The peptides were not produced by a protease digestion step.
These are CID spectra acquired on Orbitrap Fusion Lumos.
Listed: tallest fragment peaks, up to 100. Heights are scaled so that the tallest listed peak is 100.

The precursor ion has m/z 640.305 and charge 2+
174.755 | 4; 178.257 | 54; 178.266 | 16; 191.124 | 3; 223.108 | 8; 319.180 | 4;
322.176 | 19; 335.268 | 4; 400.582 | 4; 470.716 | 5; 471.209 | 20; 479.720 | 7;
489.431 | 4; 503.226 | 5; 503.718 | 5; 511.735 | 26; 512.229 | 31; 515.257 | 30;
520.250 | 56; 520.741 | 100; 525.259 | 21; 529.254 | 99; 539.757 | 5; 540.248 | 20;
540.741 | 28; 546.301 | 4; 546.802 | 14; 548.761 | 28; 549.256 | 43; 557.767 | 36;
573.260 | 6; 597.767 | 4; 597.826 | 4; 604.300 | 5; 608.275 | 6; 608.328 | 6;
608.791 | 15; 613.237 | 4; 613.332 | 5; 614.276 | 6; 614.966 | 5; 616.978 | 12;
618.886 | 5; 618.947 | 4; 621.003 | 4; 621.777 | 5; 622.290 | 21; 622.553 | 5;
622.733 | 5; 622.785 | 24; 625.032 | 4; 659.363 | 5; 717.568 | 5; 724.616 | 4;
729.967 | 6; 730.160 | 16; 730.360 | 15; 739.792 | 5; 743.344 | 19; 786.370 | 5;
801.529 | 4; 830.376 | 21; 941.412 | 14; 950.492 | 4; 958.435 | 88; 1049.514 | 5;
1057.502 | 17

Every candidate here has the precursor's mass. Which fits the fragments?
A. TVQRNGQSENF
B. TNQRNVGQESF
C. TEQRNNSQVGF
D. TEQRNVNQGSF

C fits best. Tally of matched b and y ions: 2 for A, 1 for B, 12 for C and 4 for D.

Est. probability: 99%
Identified fragments:
223.108,y2
322.176,y3
470.716,b8-H2O^2
471.209,b8-NH3^2
479.720,b8^2
515.257,b4
520.741,b9-NH3^2
525.259,y9^2
529.254,b9^2
548.761,b10-H2O^2
549.256,b10-NH3^2
557.767,b10^2
743.344,b6
830.376,b7
941.412,b8-NH3
958.435,b8
1049.514,y9
1057.502,b9